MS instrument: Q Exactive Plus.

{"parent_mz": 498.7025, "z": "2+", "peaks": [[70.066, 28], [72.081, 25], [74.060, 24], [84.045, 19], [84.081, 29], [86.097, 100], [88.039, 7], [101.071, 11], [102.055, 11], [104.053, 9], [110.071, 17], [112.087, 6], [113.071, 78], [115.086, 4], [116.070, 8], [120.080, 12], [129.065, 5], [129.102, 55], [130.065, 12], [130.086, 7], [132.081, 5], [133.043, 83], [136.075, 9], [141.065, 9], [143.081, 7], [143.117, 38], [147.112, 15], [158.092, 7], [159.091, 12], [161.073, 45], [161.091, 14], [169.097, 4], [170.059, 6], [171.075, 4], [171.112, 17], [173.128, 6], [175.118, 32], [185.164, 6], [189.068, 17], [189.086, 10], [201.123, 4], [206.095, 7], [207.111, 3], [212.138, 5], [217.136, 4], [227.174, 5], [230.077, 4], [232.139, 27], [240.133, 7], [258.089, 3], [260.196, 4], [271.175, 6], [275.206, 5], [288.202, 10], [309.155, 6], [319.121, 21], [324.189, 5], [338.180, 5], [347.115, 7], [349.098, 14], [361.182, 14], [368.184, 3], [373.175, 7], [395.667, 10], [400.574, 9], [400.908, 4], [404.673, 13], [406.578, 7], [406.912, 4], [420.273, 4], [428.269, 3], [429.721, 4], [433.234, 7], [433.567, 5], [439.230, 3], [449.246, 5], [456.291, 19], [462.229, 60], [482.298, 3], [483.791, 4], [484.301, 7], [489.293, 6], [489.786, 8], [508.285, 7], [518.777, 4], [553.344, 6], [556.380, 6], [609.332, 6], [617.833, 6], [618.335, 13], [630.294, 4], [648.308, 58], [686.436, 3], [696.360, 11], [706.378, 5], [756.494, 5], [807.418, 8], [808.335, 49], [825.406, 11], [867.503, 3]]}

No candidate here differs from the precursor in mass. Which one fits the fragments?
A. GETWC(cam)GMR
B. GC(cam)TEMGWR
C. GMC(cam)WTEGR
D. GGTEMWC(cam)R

C, sequence GMC(cam)WTEGR. Totals of matched b and y ions: 1 for A, 1 for B, 9 for C and 1 for D.

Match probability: 99%
Fragment assignments: imm(T) at 74.060; imm(E-H2O) at 84.045; imm(E) at 102.055; imm(M) at 104.053; imm(R-NH3) at 112.087; imm(C(cam)) at 133.043; y1-NH3 at 158.092; imm(W) at 159.091; a2 at 161.073; y1 at 175.118; b2 at 189.068; y2 at 232.139; b3 at 349.098; y3 at 361.182; y6-H2O^2+ at 395.667; y6^2+ at 404.673; y4 at 462.229; y5-H2O at 630.294; y5 at 648.308; y6 at 808.335